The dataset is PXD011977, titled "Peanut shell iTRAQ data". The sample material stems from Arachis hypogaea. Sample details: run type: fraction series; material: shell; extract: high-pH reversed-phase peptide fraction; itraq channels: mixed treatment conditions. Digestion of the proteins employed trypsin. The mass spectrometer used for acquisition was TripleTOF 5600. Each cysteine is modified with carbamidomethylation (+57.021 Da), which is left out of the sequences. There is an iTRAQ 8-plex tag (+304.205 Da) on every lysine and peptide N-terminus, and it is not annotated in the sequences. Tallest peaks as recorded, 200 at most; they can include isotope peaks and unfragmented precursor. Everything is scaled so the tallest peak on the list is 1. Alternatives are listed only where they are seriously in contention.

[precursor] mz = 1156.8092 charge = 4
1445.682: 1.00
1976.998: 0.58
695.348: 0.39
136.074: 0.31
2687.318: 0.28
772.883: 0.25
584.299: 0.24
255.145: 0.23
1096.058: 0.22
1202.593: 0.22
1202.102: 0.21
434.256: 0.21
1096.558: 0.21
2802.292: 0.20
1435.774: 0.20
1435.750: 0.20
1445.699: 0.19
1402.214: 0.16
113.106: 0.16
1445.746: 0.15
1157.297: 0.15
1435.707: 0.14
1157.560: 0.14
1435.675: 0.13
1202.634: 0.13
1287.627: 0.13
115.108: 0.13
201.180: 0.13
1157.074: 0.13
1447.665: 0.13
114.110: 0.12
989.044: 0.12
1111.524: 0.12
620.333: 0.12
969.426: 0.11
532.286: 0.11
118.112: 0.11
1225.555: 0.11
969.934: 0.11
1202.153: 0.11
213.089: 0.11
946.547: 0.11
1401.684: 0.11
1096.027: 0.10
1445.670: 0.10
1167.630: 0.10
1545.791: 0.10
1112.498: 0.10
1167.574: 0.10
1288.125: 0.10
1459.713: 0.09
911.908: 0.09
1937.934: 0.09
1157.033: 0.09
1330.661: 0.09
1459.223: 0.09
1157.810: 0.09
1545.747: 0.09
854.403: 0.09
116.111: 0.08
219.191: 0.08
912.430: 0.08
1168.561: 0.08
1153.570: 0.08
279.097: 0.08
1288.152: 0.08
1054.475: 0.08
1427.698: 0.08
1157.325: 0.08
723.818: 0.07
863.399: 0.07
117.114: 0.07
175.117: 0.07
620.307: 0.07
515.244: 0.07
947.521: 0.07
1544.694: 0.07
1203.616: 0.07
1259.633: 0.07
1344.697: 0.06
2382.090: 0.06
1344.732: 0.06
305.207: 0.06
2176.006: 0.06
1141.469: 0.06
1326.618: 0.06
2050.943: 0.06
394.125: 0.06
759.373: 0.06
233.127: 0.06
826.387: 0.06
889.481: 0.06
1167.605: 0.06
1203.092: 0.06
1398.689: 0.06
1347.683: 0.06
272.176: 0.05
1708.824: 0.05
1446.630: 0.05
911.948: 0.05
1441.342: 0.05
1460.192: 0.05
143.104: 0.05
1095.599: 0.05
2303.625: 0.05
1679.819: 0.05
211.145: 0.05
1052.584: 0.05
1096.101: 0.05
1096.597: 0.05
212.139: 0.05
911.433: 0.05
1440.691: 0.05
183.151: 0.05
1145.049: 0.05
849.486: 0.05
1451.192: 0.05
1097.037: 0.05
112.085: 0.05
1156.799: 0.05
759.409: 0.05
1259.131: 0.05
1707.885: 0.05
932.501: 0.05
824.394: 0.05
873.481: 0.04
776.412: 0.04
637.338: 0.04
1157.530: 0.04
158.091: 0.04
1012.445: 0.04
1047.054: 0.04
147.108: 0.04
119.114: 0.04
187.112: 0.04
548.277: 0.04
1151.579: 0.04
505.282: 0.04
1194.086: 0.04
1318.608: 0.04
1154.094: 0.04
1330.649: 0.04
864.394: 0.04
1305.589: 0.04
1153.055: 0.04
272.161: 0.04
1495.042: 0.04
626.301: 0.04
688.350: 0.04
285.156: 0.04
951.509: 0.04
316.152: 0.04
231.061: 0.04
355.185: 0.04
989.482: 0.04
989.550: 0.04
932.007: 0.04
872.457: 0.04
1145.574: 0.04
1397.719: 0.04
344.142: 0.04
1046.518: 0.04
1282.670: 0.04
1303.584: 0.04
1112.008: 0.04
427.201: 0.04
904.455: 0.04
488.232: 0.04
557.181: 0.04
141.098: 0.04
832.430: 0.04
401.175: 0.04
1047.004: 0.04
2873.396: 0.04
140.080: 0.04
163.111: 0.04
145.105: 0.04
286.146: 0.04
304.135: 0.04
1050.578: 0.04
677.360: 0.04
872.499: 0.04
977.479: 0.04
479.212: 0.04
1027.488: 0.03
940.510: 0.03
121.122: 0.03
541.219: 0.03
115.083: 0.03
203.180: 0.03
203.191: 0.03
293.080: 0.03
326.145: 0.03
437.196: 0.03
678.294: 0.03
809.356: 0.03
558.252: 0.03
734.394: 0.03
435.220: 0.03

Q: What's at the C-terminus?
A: Residue: arginine (R).

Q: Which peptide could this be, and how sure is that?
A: EADRIYDYDVYN[+0.9840]DLGNPDVDNSLARPILGGSSEYPYPR, highly likely, 90%; alternatively EADRIYDYDVYNDLGNPDVDNSLARPILGGSSEYPYPR via the M+1 peak, less likely, 10%

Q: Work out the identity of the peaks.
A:
175.12 → y1
272.18 → y2
532.29 → y4
695.35 → y5
824.39 → y6
911.43 → y7
1112.50 → y10
1435.71 → y13
932.01 → y17++
1977.00 → y18
1046.52 → y19++
1096.06 → y20++
1153.57 → y21++
1202.10 → y22++
1259.13 → y23++
1287.63 → y24++
2687.32 → y25
1401.68 → y26++
1459.22 → y27++
1027.49 → y28+++
434.26 → b1
505.28 → b2
620.31 → b3
776.41 → b4
1052.58 → b6
1167.61 → b7
584.30 → b7++
1330.66 → b8
1445.68 → b9
772.88 → b10++
854.40 → b11++
911.91 → b12++
969.43 → b13++
2050.94 → b14
1054.48 → b15++
1111.52 → b16++
158.09 → y1-NH3
255.15 → y2-NH3
1145.05 → y21-NH3++
1427.70 → b9-H2O
1156.80 → prec++++
211.15 → int. PI
231.06 → int. N[+0.9840]D
272.16 → int. SLA
279.10 → int. YD
285.16 → int. LGN
344.14 → int. N[+0.9840]DL
394.13 → int. DYD
548.28 → int. DRIY
112.09 → immonium R-NH3
136.07 → immonium Y
113.11 → tag reporter
114.11 → tag reporter
115.11 → tag reporter
116.11 → tag reporter
117.11 → tag reporter
118.11 → tag reporter
119.11 → tag reporter
121.12 → tag reporter
932.50 → y17++ M+1
969.93 → b13++ M+1
1096.56 → y20++ M+1
1259.63 → y23++ M+1
1288.13 → y24++ M+1
1459.71 → y27++ M+1